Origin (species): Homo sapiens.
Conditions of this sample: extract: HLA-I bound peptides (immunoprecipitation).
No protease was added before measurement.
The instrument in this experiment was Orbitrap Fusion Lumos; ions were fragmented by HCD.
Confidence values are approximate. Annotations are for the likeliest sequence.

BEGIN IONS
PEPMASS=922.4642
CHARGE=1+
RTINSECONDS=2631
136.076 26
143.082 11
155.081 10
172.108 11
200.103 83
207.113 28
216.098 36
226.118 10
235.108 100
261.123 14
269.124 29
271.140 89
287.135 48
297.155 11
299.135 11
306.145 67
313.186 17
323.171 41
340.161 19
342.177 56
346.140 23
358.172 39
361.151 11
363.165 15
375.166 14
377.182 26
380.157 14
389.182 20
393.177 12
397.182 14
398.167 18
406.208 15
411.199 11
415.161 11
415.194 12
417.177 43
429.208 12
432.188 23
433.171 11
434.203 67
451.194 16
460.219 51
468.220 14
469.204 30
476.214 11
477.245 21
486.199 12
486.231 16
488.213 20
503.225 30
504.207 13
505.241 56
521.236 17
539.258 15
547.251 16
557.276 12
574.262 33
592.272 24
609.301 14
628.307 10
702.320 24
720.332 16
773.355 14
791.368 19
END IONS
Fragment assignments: 235.108: b2 | 271.140: int AAQ | 306.145: b3 | 434.203: b4 | 505.241: b5 | 342.177: int AAQA | 287.135: int QAS | 417.177: b4-NH3 | 358.172: int AQAS | 574.262: b6-H2O | 269.124: int QAS-H2O | 207.113: a2 | 136.076: immonium Y | 702.320: b7-H2O | 592.272: b6 | 477.245: a5 | 488.213: b5-NH3 | 791.368: b8 | 313.186: y3-H2O | 720.332: b7 | 406.208: a4 | 773.355: b8-H2O | 415.194: int QASQ
Match: YAAQASQAL
Probability: 0.99
Formula: C40H63N11O14
Explained intensity: 53%
Bond coverage: 7 of 8
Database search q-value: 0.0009
Measured neutral mass: 921.457 Da